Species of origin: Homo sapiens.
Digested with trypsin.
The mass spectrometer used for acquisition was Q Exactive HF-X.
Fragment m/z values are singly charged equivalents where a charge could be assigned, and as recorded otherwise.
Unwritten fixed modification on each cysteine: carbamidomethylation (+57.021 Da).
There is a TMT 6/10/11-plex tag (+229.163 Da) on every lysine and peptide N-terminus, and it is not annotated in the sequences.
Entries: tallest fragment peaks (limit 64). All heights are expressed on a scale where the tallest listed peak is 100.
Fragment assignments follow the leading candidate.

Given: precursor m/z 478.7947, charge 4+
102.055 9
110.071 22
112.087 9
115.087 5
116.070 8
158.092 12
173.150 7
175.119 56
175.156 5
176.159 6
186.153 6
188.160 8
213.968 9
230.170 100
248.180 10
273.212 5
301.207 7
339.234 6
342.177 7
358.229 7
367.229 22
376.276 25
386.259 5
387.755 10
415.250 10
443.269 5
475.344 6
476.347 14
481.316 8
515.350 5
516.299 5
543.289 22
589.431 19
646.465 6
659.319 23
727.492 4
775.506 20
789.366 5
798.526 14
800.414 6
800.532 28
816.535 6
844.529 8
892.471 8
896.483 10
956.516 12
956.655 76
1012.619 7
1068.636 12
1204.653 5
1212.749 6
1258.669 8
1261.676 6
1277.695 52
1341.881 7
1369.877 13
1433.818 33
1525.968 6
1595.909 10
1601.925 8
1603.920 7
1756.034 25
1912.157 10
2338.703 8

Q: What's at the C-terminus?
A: The residue is arginine (R).

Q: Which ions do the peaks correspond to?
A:
- 102.055: imm(E)
- 112.087: imm(R-NH3)
- 158.092: y1-NH3+
- 175.119: y1+
- 230.170: intact tag
- 273.212: a1+
- 301.207: b1+
- 342.177: y3-NH3+
- 358.229: b2+
- 543.289: y5+
- 816.535: a4+
- 844.529: b4+
- 1012.619: b6+
- 1068.636: y8+
- 1341.881: a7+
- 1369.877: b7+
- 1912.157: parent+

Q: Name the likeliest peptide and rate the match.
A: AGKEPAKPSPSR
Estimated confidence: confident, 99%
Could also be: none close

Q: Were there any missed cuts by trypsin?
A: 1 in total, after K3.